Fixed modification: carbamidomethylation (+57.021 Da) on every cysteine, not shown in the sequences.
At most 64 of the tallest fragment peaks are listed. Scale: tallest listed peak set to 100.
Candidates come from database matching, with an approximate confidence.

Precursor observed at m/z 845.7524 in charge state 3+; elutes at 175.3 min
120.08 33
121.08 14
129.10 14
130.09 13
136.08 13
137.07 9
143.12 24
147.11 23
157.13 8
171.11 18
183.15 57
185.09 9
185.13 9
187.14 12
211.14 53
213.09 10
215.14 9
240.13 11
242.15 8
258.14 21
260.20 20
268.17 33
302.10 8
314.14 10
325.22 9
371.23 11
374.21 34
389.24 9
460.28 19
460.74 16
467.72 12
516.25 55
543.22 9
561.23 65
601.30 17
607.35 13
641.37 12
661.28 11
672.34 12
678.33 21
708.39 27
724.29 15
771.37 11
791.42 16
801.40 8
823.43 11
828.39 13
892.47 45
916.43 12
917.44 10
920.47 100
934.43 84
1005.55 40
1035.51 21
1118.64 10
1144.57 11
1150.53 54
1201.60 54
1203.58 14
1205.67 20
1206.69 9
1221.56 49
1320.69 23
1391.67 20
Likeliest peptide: PIYPGGSFDPLGLADDPDTFAELK (0.99)
Modifications: none | Chemical formula: C117H171N25O38 | Error: +5.4 ppm | Explained intensity: 70% | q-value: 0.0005 | Order not fixed by the main ion series: P1-I2, P4-S7, F8-D9, P10-L11
Fragment ions: imm. F 120.08, y1-H2O 129.10, y1-NH3 130.09, imm. Y 136.08, LG-CO internal 143.12, y1 147.11, LA-CO internal 157.13, LG internal 171.11, a2 183.15, DP-CO internal 185.09, LA internal 185.13, b2 211.14, DP internal 213.09, GLA internal 242.15, y2 260.20, PLG internal 268.17, ADD internal 302.10, PDT internal 314.14, y3-H2O 371.23, b3 374.21, y3 389.24, y4 460.28, y8++ 460.74, PGGSFD internal 561.23, y5 607.35, PDTFAE internal 661.28, b7 672.34, y6 708.39, y15++ 801.40, y7 823.43, b9-H2O 916.43, y8 920.47, b9 934.43, y9 1035.51, b11 1144.57, y10 1150.53, b12 1201.60, y11 1221.56, y13 1391.67

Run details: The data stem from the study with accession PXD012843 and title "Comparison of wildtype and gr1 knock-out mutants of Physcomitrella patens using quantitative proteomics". The sample was prepared from Physcomitrium patens. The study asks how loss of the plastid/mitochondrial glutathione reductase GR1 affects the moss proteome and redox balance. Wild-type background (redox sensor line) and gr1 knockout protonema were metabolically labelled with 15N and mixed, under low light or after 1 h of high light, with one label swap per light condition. enzyme=trypsin. The peptide ions were fragmented by HCD; the mass spectrometer was Q Exactive.